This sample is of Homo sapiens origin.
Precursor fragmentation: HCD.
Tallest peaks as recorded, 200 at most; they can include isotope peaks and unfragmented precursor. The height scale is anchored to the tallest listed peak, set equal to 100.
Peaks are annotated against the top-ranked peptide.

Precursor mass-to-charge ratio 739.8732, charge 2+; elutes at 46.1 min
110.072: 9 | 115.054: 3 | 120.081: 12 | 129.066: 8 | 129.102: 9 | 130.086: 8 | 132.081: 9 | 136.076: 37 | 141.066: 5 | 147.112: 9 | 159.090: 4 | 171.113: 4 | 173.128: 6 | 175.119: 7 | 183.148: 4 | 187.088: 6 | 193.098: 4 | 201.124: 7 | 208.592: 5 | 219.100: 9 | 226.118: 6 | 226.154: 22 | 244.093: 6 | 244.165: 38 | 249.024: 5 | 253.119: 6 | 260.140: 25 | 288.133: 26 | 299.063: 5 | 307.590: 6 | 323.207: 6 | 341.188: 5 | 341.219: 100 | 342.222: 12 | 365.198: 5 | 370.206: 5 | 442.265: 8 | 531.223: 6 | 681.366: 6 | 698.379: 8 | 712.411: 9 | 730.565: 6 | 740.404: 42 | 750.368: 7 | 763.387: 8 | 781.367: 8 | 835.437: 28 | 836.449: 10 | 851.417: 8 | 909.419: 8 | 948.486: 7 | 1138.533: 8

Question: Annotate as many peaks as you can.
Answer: 147.11 is y1 +K, 244.17 is y2 +P, 341.22 is y3 +P, 442.27 is y4 +T, 698.38 is y6 +QQ, 835.44 is y7 +H, 288.13 is b2 +TW, 531.22 is b4 +EN, 781.37 is b6 +LH, 909.42 is b7 +Q, 1138.53 is b9 +QT, 129.10 is y1-H2O, 130.09 is y1-NH3, 226.15 is y2-H2O, 323.21 is y3-H2O, 681.37 is y6-NH3, 341.19 is y6-NH3++, 260.14 is a2, 244.09 is internal EN, 110.07 is imm. H, 159.09 is imm. W, 342.22 is y3 isotope

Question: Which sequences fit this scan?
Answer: TWENLHQQTPPK (prob. 99%)

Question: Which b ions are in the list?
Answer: b2, b4, b6, b7 and b9.

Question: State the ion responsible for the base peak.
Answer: The peak at m/z 341.219 is the ion y3, which here means the last 3 residues (PPK), charge 1+.

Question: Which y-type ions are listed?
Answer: y1, y2, y3, y4, y6 and y7.